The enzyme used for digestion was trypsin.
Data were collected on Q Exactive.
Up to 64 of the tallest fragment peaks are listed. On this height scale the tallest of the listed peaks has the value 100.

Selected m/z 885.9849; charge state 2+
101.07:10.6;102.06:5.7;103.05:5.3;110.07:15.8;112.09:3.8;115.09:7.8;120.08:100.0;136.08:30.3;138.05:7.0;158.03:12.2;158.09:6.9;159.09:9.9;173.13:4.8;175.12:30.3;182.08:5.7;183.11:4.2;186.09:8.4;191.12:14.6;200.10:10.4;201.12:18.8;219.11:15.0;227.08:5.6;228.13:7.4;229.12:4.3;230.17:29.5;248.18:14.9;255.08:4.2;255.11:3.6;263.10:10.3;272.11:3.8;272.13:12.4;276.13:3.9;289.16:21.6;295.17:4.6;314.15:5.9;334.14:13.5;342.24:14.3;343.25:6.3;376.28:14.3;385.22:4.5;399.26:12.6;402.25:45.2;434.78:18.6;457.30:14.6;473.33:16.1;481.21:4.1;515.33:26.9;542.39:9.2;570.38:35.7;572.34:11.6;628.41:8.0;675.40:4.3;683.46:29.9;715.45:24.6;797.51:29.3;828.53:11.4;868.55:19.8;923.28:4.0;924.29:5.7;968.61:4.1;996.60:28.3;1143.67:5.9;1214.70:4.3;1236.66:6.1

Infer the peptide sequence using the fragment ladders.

For the precursor at m/z 885.9849 in charge state 2+, the neutral mass is 1769.955 Da.

Starting from a proton (1.007), the b series reads from the N-terminus:
b1 343.25: +342.24 = L/I with the terminal +229.16
b2 457.30: +114.05 = N
b3 570.38: +113.08 = L/I
b4 683.46: +113.08 = L/I
b5 797.51: +114.05 = N
b6 868.55: +71.04 = A
b7 996.60: +128.05 = Q
b8 1143.67: +147.07 = F
b9 1214.70: +71.03 = A
Going from the last b ion to the whole peptide (MH+ minus water): 538.25 = a gap of unknown composition

That gives [+229.1629]-LNLLNAQFA{538.25}; these steps do not settle the rest. L is written for L/I.

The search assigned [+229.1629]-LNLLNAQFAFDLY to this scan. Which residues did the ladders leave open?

FDLY weighs 538.243, for the gap of 538.25.
The whole peptide comes to 1769.956 Da, against 1769.955 measured.

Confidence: 99%
Marked peaks:
- 182.08: y1 +Y
- 295.17: y2 +L
- 343.25: b1 +[+229.1629]-L
- 457.30: b2 +N
- 570.38: b3 +L
- 683.46: b4 +L
- 797.51: b5 +N
- 868.55: b6 +A
- 996.60: b7 +Q
- 1143.67: b8 +F
- 1214.70: b9 +A
- 542.39: a3
- 968.61: a7
- 314.15: int(NAQ)
- 334.14: int(AFD)
- 101.07: immonium Q
- 120.08: immonium F
- 136.08: immonium Y
- 230.17: cleaved tag